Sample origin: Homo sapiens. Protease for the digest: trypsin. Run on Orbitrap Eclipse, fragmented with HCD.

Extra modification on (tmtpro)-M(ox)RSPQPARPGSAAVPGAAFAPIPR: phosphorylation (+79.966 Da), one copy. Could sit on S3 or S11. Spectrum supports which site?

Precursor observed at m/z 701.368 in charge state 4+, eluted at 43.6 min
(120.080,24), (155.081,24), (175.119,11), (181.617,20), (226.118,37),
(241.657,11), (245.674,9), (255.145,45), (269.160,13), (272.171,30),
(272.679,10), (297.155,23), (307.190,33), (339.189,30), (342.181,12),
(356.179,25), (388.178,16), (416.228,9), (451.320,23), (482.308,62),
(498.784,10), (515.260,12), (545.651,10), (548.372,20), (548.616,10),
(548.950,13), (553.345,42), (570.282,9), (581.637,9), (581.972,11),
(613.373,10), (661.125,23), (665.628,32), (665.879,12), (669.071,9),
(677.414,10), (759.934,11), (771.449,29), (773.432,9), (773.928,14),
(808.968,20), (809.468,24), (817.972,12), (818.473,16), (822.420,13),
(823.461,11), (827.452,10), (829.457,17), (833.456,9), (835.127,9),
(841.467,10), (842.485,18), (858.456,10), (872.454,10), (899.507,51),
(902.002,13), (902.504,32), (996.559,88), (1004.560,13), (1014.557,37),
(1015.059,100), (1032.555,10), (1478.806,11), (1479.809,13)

S3, not S11, is consistent with b3(2+) at 388.178, y19(2+) at 902.002 and y21(2+) at 1014.557. Result: site S3, (tmtpro)-M(ox)RS(ph)PQPARPGSAAVPGAAFAPIPR.

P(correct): 0.99
Assigned peaks:
ion	m/z
imm F	120.080
int(PG)	155.081
y1	175.119
int(PQ)	226.118
y4(2+)	241.657
y2-NH3	255.145
y2	272.171
int(QPA)	297.155
b3-H3PO4(2+)	339.189
b3(2+)	388.178
y4	482.308
y10(2+)	498.784
int(PGAAFA)	515.260
y5	553.345
y7	771.449
y8	842.485
y9	899.507
y19(2+)	902.002
y10	996.559
y21(2+)	1014.557
y16	1478.806
y16 iso1	1479.809